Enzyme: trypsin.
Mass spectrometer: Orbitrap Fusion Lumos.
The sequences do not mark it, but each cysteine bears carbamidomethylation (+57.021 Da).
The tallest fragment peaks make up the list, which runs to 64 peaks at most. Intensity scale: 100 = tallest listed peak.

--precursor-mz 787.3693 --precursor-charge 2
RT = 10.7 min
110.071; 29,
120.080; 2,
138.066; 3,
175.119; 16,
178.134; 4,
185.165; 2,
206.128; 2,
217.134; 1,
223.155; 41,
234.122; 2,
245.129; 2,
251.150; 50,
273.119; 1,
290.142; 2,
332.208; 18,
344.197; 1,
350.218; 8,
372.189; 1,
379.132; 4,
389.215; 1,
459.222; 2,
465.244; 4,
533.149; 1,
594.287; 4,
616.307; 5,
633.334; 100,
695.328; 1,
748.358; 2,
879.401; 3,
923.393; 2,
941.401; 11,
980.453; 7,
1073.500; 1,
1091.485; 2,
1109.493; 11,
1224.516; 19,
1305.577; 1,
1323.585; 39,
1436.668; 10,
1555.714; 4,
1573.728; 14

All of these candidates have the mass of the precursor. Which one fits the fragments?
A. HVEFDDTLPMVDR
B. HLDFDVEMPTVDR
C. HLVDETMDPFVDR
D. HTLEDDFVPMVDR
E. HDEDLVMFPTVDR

HLVDETMDPFVDR, candidate C. Ion types: b and y; matched: 4 for A, 6 for B, 17 for C, 4 for D and 4 for E.

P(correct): 99%
Peak annotations:
imm H: 110.07
imm F: 120.08
y1: 175.12
int. PF-28: 217.13
a2: 223.16
int. PF: 245.13
b2: 251.15
y2-17: 273.12
y2: 290.14
b3-18: 332.21
int. PFV: 344.20
b3: 350.22
y3-17: 372.19
y3: 389.22
int. DPFV: 459.22
b4: 465.24
b5: 594.29
y5-17: 616.31
y5: 633.33
b6: 695.33
y6: 748.36
y7: 879.40
b8-18: 923.39
b8: 941.40
y8: 980.45
y9-18: 1091.49
y9: 1109.49
y10: 1224.52
y11-18: 1305.58
y11: 1323.59
y12: 1436.67
precursor: 1573.73